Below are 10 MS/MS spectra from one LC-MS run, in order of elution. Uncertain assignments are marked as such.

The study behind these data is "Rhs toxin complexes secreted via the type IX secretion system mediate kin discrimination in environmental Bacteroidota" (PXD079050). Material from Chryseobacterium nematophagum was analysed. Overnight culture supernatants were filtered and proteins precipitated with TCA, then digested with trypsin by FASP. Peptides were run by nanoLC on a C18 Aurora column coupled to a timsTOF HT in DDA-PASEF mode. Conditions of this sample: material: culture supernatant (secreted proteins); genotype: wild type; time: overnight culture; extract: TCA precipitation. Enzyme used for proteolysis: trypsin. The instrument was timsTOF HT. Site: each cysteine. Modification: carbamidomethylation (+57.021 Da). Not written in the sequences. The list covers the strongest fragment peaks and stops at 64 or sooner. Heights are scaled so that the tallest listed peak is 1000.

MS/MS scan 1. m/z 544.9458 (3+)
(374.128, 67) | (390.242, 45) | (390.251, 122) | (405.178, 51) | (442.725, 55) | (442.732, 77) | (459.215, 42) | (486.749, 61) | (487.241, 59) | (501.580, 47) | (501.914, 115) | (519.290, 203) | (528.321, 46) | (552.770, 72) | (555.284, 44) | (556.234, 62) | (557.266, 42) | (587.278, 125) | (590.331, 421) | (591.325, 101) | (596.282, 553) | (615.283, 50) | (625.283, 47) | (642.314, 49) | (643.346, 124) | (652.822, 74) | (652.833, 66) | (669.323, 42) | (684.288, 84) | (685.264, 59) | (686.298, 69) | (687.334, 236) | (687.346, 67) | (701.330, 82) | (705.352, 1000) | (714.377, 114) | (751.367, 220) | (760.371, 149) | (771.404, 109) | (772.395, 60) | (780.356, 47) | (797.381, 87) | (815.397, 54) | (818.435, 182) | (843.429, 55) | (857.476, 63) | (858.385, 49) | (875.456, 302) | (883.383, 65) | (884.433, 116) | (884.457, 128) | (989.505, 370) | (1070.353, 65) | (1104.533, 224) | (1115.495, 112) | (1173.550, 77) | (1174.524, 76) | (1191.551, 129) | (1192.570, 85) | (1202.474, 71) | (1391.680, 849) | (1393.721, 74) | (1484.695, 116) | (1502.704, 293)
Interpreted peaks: 374.128 internal SDNG | 390.242 y3 | 486.749 y9-NH3++ | 519.290 y4 | 552.770 y10++ | 587.278 y11-H2O++ | 590.331 y5 | 596.282 y11++ | 652.822 y12++ | 687.334 y13-H2O++ | 687.346 y6-H2O | 705.352 y6 | 751.367 y14-H2O++ | 760.371 y14++ | 797.381 b8-H2O | 815.397 b8 | 818.435 y7 | 875.456 y8 | 989.505 y9 | 1104.533 y10 | 1173.550 y11-H2O | 1174.524 y11-NH3 | 1191.551 y11 | 1391.680 y13 | 1502.704 y14-NH3
Best match: IQSISDNGLDAESKR
Match probability: 0.99
Explained intensity: 67%
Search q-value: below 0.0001
From protein: Dipeptidyl carboxypeptidase (D1632_05040, A0A3M7LCQ5)
Position in protein: 151-165
Protein's organism: Chryseobacterium nematophagum

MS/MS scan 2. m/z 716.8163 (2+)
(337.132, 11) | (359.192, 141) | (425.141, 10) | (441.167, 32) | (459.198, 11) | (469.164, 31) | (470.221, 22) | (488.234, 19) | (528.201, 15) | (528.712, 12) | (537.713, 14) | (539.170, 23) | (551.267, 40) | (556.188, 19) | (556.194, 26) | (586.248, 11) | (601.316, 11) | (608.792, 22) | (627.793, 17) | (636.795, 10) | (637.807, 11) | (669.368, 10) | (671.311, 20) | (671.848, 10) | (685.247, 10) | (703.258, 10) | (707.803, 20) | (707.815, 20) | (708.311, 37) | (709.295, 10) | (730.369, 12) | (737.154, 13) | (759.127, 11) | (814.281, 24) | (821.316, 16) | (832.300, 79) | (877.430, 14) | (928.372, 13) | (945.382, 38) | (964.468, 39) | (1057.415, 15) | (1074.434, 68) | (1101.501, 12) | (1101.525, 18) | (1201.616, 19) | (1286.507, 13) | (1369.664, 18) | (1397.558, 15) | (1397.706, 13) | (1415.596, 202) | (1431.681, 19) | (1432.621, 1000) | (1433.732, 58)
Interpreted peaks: 359.192 y3 | 441.167 a4 | 469.164 b4 | 470.221 y4-H2O | 488.234 y4 | 528.201 a5 | 528.712 b9-H2O++ | 537.713 b9++ | 539.170 b5-NH3 | 551.267 y9++ | 556.194 b5 | 586.248 b10++ | 601.316 y5 | 627.793 y11-H2O++ | 636.795 y11++ | 685.247 b6-H2O | 703.258 b6 | 707.803 precursor-H2O++ | 708.311 precursor-NH3++ | 730.369 y6 | 814.281 b7-H2O | 832.300 b7 | 877.430 y7 | 928.372 b8-NH3 | 945.382 b8 | 964.468 y8 | 1057.415 b9-NH3 | 1074.434 b9 | 1101.525 y9 | 1286.507 b11 | 1432.621 precursor
Best match: CGNHSFELEPDK
Match probability: 0.99
Explained intensity: 77%
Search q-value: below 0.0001

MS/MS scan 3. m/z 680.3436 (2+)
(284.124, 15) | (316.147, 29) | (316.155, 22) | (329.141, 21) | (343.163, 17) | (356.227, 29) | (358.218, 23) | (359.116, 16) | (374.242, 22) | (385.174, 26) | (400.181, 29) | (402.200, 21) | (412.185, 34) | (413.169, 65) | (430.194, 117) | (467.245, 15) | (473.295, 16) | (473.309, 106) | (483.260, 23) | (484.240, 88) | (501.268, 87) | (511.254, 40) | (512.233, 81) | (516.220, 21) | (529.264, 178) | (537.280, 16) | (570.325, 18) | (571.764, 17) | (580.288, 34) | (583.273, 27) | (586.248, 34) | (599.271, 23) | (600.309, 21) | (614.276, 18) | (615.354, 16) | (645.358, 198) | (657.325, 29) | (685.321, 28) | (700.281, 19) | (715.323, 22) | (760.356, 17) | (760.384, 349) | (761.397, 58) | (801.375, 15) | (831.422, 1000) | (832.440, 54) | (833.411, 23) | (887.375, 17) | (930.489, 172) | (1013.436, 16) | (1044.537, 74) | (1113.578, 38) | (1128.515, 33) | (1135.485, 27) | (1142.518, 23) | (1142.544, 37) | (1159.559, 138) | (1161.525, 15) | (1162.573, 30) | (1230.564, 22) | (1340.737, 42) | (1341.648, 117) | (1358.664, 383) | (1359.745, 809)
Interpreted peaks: 316.147 b3 | 343.163 internal LDN | 356.227 y3-H2O | 374.242 y3 | 400.181 internal DNVA | 402.200 a4 | 412.185 b4-H2O | 413.169 b4-NH3 | 430.194 b4 | 473.309 y4 | 501.268 a5 | 511.254 b5-H2O | 512.233 b5-NH3 | 529.264 b5 | 570.325 y5-H2O | 571.764 y11-NH3++ | 580.288 y11++ | 583.273 b6-NH3 | 600.309 b6 | 645.358 y6 | 715.323 b7 | 760.384 y7 | 831.422 y8 | 887.375 b9 | 930.489 y9 | 1044.537 y10 | 1142.544 y11-NH3 | 1159.559 y11
Best match: SLDNVADGDVQVK
Match probability: 0.99
Explained intensity: 58%
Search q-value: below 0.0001

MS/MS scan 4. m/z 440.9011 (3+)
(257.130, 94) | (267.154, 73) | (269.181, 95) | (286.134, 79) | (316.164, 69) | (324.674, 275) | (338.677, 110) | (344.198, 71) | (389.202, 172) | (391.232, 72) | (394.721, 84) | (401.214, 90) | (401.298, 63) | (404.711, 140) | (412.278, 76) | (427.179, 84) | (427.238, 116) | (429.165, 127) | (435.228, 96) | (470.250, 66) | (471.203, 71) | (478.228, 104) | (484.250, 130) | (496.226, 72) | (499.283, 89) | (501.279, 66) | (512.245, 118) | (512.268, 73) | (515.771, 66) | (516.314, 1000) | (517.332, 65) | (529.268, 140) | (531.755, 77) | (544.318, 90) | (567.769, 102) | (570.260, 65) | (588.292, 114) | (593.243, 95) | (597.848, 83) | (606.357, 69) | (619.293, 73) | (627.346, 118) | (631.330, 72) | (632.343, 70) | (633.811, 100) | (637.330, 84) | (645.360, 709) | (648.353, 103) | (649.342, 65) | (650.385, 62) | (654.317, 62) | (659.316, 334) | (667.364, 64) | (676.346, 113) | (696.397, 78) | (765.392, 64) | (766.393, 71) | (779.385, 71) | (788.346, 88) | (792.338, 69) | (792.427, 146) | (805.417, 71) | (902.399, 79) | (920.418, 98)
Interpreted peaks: 338.677 b5++ | 435.228 precursor-NH3+++ | 499.283 y4-NH3 | 501.279 a4 | 512.245 b4-NH3 | 516.314 y4 | 529.268 b4 | 588.292 y9-NH3++ | 627.346 y5-H2O | 645.360 y5 | 648.353 a5 | 659.316 b5-NH3 | 676.346 b5 | 788.346 b6-NH3 | 792.427 y6 | 902.399 b7-H2O | 920.418 b7
Best match: KRDEFEDLLR
Match probability: 0.90
Explained intensity: 46%
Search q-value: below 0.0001
From protein: Diaminopimelate decarboxylase (lysA, A0A3M7TKQ9)
Position in protein: 385-394
Protein's organism: Chryseobacterium nematophagum

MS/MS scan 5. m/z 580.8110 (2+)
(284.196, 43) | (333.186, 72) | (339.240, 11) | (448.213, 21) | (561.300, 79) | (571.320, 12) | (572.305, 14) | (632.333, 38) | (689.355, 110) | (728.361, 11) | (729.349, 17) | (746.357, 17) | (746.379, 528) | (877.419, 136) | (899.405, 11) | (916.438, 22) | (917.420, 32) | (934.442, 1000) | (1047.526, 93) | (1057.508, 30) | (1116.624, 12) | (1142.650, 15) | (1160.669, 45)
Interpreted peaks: 284.196 b3 | 333.186 y3 | 448.213 y4 | 561.300 y5 | 632.333 y6 | 689.355 y7 | 728.361 y8-H2O | 729.349 y8-NH3 | 746.379 y8 | 877.419 y9 | 916.438 y10-H2O | 917.420 y10-NH3 | 934.442 y10 | 1047.526 y11
Best match: IIGMGGALDSAR
Match probability: 0.99
Explained intensity: 93%
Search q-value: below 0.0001
From protein: Malate dehydrogenase (D1631_07460, A0A3M7LBH1)
Position in protein: 140-151
Protein's organism: Chryseobacterium nematophagum

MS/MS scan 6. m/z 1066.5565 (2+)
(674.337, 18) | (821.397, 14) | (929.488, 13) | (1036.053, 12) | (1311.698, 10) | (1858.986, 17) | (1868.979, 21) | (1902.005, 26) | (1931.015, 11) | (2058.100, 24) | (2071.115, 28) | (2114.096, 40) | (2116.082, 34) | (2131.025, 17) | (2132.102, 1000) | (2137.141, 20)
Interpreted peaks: 674.337 b6 | 821.397 b7 | 1311.698 y12 | 1902.005 y17 | 2132.102 precursor
Best match: TESKLDFTGVVQNTITNHK
Match probability: 0.60

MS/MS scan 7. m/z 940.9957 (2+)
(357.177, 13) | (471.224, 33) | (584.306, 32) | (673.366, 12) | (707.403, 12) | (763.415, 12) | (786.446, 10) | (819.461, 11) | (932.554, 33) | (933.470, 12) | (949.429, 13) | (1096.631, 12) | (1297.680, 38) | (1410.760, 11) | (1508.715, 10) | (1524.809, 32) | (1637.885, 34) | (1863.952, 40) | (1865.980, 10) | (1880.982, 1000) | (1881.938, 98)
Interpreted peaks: 357.177 b3 | 819.461 y14++ | 932.554 y8 | 949.429 b8 | 1524.809 y13 | 1637.885 y14 | 1880.982 precursor
Best match: ENIIFGM(ox)QEISKAKEK
Match probability: 0.60

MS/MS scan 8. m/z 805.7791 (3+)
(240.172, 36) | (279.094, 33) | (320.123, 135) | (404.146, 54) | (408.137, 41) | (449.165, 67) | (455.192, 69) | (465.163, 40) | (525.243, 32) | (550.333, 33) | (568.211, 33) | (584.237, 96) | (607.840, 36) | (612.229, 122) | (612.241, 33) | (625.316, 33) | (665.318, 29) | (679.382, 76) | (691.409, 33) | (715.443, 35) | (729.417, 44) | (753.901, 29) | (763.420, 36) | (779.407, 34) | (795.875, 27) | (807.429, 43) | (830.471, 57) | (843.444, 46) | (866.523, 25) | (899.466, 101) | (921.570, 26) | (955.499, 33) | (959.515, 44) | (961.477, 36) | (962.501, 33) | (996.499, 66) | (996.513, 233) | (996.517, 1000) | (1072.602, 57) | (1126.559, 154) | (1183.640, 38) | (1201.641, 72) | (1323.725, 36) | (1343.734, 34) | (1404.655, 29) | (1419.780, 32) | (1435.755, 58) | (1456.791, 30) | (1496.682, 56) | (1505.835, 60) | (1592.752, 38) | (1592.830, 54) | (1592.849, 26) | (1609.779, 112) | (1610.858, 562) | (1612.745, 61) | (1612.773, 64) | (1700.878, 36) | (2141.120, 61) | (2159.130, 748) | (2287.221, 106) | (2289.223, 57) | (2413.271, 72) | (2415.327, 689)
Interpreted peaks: 240.172 b2-NH3 | 607.840 b11++ | 625.316 internal PGIIDE | 715.443 y6 | 830.471 y7 | 959.515 y8 | 1072.602 y9 | 1183.640 y10-H2O | 1201.641 y10 | 1343.734 b12 | 1435.755 y12 | 1456.791 b13 | 1700.878 b15 | 2141.120 b19 | 2159.130 y19 | 2287.221 y20 | 2415.327 precursor
Best match: KKPGIIDEVSFEIEDNNVLKK
Match probability: 0.90
Explained intensity: 34%
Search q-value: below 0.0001
From protein: Uncharacterized protein (D1632_10700, A0A3M7LEZ9)
Position in protein: 21-41
Protein's organism: Chryseobacterium nematophagum

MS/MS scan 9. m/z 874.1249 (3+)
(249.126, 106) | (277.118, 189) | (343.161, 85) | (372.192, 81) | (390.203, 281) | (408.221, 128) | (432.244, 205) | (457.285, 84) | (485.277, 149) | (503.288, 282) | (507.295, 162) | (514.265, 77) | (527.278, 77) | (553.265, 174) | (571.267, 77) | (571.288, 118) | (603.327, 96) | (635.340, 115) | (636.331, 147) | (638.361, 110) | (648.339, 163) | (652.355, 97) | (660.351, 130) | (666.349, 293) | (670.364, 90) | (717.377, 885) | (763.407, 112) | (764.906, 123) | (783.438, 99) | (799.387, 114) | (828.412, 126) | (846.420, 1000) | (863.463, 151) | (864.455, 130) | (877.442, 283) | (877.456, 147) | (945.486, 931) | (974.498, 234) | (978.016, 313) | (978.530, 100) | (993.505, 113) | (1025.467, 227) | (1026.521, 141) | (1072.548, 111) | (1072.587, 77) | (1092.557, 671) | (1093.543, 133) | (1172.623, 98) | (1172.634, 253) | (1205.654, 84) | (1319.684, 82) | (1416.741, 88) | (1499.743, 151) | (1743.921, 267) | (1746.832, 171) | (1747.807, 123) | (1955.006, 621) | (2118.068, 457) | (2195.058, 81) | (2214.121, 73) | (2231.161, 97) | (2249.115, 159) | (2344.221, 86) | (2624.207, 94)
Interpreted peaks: 249.126 a2 | 277.118 b2 | 343.161 internal VEN | 372.192 b3-H2O | 390.203 b3 | 408.221 internal PNPV | 432.244 y4 | 485.277 b4-H2O | 503.288 b4 | 507.295 internal PNPVV | 603.327 y11++ | 636.331 internal PNPVVE | 648.339 b5-H2O | 660.351 y6 | 666.349 b5 | 717.377 y7 | 763.407 b6 | 828.412 y8-H2O | 846.420 y8 | 863.463 y16-H2O++ | 877.442 b7 | 945.486 y9 | 974.498 b8 | 978.016 y18++ | 1092.557 y10 | 1172.623 y21++ | 1172.634 b10 | 1205.654 y11 | 1319.684 y12 | 1743.921 y16 | 1955.006 y18 | 2118.068 y19 | 2214.121 y20-NH3 | 2231.161 y20 | 2344.221 y21
Best match: EFIIYPNPVVENLFVEGEVGEVK
Match probability: 0.99
Explained intensity: 73%
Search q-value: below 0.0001
From protein: T9SS C-terminal target domain-containing protein (D1632_14110, A0A3M7L9R1)
Position in protein: 553-575
Protein's organism: Chryseobacterium nematophagum

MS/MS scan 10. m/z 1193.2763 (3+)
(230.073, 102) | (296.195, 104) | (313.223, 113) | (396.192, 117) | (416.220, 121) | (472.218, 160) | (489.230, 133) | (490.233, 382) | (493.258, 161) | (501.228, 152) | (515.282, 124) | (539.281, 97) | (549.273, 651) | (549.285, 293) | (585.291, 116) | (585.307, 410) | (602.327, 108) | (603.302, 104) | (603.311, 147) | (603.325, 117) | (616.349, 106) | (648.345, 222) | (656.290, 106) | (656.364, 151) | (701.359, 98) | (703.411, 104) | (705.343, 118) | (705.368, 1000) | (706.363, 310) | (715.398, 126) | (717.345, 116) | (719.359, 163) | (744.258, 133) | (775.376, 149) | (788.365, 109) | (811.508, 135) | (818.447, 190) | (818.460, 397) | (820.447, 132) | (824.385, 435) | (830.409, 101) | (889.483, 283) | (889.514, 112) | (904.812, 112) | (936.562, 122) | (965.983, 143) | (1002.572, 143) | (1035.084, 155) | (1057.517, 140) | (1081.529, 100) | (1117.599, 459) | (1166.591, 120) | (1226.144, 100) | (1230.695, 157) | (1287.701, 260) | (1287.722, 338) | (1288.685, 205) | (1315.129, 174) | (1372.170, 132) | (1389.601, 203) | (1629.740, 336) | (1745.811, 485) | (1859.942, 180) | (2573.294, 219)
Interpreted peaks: 472.218 b5-H2O | 490.233 b5 | 549.273 y5 | 585.307 b6-H2O | 603.311 b6 | 648.345 y6 | 705.368 y7 | 775.376 b8 | 818.447 y8 | 889.483 y9 | 1002.572 y10 | 1057.517 b11-H2O | 1117.599 y11 | 1230.695 y12 | 1287.701 y13 | 1629.740 b16-H2O | 1859.942 b18
Best match: GTVMTLGDNSVDNTIEVISSGSLGLDIALGVGGYPR
Match probability: 0.90
Explained intensity: 41%
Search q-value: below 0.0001
From protein: Protein RecA (recA, A0A3M7L7A2)
Position in protein: 25-60
Protein's organism: Chryseobacterium nematophagum